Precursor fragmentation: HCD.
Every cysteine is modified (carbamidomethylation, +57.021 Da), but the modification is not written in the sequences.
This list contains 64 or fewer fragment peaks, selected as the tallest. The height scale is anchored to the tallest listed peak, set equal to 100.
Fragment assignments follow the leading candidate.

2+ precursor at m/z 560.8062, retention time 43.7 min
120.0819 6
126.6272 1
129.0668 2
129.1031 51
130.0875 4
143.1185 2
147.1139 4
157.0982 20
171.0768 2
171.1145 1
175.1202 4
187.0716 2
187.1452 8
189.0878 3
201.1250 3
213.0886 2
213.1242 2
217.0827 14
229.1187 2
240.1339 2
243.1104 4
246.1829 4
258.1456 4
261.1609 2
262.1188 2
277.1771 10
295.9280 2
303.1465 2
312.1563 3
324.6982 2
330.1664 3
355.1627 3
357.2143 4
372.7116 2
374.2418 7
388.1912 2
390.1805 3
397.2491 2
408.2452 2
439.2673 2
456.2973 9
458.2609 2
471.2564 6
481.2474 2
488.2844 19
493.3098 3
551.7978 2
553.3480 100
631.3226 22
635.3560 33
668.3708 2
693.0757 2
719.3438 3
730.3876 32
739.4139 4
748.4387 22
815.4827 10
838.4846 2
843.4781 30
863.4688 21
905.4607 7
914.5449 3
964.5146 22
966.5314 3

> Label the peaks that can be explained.
129.10  a2
635.36  y5
964.51  y8
748.44  y6
863.47  y7
157.10  b2
488.28  y4
217.08  int TD
374.24  y3
471.26  y4-NH3
120.08  immonium F
243.11  int NQ
130.09  y1-NH3
246.18  y2
147.11  y1
357.21  y3-NH3
258.15  b3
189.09  int TD-CO
330.17  int TDL
390.18  int FNQ
355.16  b4-H2O
312.16  int TDL-H2O
201.13  int VT
551.80  precursor-H2O 2+
262.12  int FN
261.16  int LF
240.13  b3-H2O
229.12  int DL

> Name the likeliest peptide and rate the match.
GVTDLFNQVK
ID confidence: very high
Also possible: none in contention

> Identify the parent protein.
Serpin B11 (SERPINB11, Q96P15), residues 305 to 314.

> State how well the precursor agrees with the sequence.
Calculated m/z: 560.8035; error: +4.8 ppm.

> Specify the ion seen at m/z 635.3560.
For m/z 635.3560, the assignment is y5: the last 5 residues (FNQVK), charge 1+.

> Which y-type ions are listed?
y1, y2, y3, y4, y5, y6, y7 and y8.